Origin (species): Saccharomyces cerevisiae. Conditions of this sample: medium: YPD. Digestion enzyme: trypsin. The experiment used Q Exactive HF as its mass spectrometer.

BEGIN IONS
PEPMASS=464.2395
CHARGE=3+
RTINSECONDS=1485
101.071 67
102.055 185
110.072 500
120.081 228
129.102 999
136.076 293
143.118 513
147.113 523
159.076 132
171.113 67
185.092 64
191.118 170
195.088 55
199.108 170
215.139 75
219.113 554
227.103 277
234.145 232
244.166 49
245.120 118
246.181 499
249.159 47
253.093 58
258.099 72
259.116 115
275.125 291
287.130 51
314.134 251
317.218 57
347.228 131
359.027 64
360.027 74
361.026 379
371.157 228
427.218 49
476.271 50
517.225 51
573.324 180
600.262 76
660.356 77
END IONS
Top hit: HHNQTLSPEISK
Chance of being right: 99%
Formula: C59H95N19O20; Calculated mass: 1389.7001 Da; Mass error: -2.4 ppm; Bonds covered: 9 of 11; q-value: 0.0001; Source protein: ADP-ribosylation factor guanine nucleotide-exchange factor SEC7 (SEC7, P11075); Location: 1249-1260; Species: Saccharomyces cerevisiae; Measured neutral mass: 1389.697 Da
Fragment ions: [(101.07, "immonium Q"), (102.06, "immonium E"), (110.07, "immonium H"), (129.10, "y1-H2O"), (147.11, "y1"), (195.09, "b3++"), (234.15, "y2"), (259.12, "b4++"), (275.13, "b2"), (314.13, "int SPE"), (347.23, "y3"), (371.16, "b3-H2O"), (427.22, "int LSPE"), (476.27, "y4"), (517.23, "b4"), (573.32, "y5"), (600.26, "b5-H2O"), (660.36, "y6")]